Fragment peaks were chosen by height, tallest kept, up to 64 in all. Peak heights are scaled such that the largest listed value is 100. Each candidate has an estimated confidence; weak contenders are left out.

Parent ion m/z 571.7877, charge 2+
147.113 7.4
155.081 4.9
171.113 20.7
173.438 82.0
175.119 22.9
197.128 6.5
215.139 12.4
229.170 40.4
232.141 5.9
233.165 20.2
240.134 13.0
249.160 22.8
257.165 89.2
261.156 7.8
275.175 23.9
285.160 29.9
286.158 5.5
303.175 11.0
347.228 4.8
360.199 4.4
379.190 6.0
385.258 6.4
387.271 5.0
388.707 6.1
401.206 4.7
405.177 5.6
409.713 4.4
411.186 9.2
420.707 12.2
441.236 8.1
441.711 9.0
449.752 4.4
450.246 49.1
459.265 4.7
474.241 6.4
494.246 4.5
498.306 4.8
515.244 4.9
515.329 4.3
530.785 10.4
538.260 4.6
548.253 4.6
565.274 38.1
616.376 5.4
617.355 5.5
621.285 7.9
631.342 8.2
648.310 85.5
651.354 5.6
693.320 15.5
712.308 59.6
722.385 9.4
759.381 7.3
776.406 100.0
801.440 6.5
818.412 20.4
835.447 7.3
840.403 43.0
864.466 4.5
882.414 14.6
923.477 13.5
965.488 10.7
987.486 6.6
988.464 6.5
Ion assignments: none made
First choice: no peptide assigned
Measured neutral mass: 1141.561 Da

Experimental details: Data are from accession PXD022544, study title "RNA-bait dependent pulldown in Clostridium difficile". This sample is of Clostridioides difficile 630 origin. RNA-binding proteins of Clostridium difficile strain 630 were captured from cell lysate with biotinylated bait RNAs on streptavidin beads and identified by mass spectrometry. The sample: strain: 630; material: cell lysate; extract: RNA-bait pull-down eluate (streptavidin beads). The proteins were cleaved with trypsin. The measurements used Orbitrap Fusion as the mass spectrometer and HCD for fragmentation.